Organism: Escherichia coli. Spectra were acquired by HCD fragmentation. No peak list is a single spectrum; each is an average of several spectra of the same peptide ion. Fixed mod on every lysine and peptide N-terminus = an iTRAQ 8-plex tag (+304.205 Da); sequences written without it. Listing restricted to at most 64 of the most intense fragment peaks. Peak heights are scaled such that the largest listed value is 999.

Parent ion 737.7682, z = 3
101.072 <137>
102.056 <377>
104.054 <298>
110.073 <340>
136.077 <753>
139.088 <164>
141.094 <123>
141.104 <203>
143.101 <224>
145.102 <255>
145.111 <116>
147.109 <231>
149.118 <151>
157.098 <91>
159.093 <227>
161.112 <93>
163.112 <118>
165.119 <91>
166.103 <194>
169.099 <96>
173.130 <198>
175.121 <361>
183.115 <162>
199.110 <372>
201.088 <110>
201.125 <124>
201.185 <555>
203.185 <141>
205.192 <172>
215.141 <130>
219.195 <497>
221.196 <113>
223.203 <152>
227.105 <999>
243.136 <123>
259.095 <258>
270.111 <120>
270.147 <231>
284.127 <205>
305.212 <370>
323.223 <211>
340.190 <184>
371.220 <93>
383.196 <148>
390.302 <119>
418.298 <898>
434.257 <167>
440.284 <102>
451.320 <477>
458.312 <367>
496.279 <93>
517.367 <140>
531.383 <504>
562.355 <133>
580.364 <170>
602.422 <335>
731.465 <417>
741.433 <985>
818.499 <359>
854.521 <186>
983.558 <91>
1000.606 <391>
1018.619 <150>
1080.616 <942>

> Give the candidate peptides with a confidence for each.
{"IIAESISLPEIPADVLAR": "99%"}

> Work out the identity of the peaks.
102.056 (immonium E) | 175.121 (y1) | 284.127 (int. PAD) | 305.212 (intact tag) | 340.190 (int. LPE) | 371.220 (y7²⁺) | 383.196 (int. PADV) | 390.302 (a1) | 418.298 (b1) | 458.312 (y4) | 496.279 (int. PADVL) | 531.383 (b2) | 602.422 (b3) | 731.465 (b4) | 741.433 (y7) | 818.499 (b5) | 854.521 (y8) | 983.558 (y9) | 1000.606 (b7-H2O) | 1018.619 (b7) | 1080.616 (y10)